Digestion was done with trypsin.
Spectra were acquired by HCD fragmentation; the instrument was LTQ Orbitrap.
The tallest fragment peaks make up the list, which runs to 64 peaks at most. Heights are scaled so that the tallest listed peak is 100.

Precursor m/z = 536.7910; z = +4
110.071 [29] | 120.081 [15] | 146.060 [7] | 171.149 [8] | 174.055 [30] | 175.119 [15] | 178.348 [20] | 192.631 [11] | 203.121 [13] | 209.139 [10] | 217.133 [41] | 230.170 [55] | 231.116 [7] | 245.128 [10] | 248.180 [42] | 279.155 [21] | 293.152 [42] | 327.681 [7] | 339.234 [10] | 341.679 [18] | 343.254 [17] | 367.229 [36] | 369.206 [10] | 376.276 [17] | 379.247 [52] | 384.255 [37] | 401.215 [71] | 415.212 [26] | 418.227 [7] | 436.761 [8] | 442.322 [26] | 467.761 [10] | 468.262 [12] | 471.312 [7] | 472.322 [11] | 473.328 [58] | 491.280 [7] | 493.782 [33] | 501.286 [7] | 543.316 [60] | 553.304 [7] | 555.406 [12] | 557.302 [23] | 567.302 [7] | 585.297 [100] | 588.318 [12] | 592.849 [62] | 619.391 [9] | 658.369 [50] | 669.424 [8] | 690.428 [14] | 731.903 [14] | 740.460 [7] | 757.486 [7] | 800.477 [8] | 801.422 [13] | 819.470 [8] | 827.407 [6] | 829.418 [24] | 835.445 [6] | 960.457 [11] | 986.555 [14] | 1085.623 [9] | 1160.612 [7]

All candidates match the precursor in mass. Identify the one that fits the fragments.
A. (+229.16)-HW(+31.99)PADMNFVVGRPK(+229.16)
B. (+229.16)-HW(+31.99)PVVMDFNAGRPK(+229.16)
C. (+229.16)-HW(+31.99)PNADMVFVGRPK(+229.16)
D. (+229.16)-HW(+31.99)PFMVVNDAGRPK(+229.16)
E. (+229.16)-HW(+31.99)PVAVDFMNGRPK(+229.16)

Option D: (+229.16)-HW(+31.99)PFMVVNDAGRPK(+229.16).

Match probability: 0.90
Fragment matches: immonium H 110.071; immonium F 120.081; int MV-CO 203.121; int PF-CO 217.133; tag ion 230.170; int MV 231.116; int PF 245.128; b2(2+) 293.152; a1 339.234; b3(2+) 341.679; b1 367.229; y1 376.276; y5(2+) 379.247; b4(2+) 415.212; y6(2+) 436.761; y2 473.328; y7(2+) 493.782; y8(2+) 543.316; a2 557.302; b2 585.297; y9(2+) 592.849; y10(2+) 658.369; y4-NH3 669.424; y11(2+) 731.903; y5-NH3 740.460; y5 757.486; a4 801.422; b12-H2O(2+) 827.407; b4 829.418; b5 960.457; y7 986.555; y8 1085.623